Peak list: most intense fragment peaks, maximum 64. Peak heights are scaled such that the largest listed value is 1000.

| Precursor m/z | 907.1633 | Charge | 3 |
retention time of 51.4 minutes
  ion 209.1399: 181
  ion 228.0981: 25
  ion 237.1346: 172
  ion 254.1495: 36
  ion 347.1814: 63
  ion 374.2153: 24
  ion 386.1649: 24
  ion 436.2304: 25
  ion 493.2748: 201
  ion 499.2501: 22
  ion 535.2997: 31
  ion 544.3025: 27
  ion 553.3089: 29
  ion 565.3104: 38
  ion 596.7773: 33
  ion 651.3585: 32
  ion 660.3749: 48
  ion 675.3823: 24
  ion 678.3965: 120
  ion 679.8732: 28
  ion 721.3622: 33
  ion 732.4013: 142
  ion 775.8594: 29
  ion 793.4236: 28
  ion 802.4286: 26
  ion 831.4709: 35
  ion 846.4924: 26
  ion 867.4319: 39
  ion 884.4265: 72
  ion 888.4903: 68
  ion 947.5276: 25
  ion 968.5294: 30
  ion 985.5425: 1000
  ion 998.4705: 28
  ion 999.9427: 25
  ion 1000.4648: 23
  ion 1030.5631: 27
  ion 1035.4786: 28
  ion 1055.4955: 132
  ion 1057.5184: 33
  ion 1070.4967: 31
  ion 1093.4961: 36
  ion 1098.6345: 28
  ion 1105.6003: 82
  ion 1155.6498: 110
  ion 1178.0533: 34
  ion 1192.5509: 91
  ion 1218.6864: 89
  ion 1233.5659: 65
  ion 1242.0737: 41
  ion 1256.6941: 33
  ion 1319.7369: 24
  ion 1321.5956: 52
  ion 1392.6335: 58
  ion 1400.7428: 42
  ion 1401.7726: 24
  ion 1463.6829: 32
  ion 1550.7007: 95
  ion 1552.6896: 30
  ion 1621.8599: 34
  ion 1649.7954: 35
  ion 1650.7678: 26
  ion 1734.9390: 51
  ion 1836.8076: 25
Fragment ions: 374.2153 is y(4), 675.3823 is y(7) +STL, 732.4013 is y(8) +G, 831.4709 is y(9) +V, 888.4903 is y(10) +G, 985.5425 is y(11) +P, 493.2748 is y(11)++, 1098.6345 is y(12) +I, 1155.6498 is y(13) +G, 1256.6941 is y(14) +T, 1400.7428 is y(16) +GS, 565.3104 is b(6), 678.3965 is b(7) +L, 846.4924 is b(9) +PA, 947.5276 is b(10) +T, 1105.6003 is b(12) +TG, 553.3089 is b(12)++, 1218.6864 is b(13) +I, 1319.7369 is b(14) +T, 660.3749 is b(14)++, 1621.8599 is b(18), 1734.9390 is b(19) +I, 436.2304 is y(10)-NH3++, 968.5294 is y(11)-NH3, 254.1495 is b(3)-H2O, 1030.5631 is b(11)-H2O, 544.3025 is b(12)-H2O++, 651.3585 is b(14)-H2O++, 679.8732 is b(15)-H2O++, 802.4286 is b(18)-H2O++, 499.2501 is int PGVGST
Hits: {"ISAVGHLPATTGITGSTGIPGVGSTLGAAR": 0.99}
Explained intensity: 60%; Protein match: Permease component of branched-chain amino acid transport system (FRAAL1485, Q0RQN2); Location: 649-678; Taxon: Frankia alni
Probably mixed in: HVQAVDAYWVSAAEHGMNASTFTAR (3+, m/z 907.09): 237.1346 is b(2), 535.2997 is b(5), 721.3622 is b(7), 867.4319 is y(8), 884.4265 is b(8), 998.4705 is y(9), 1055.4955 is y(10), 1192.5509 is y(11), 1321.5956 is y(12), 1392.6335 is y(13), 1550.7007 is y(15)

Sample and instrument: This sample is of Frankia alni ACN14a origin. Experimental condition: strain: ACN14a. Proteolysis: trypsin. Spectrometer: Q Exactive.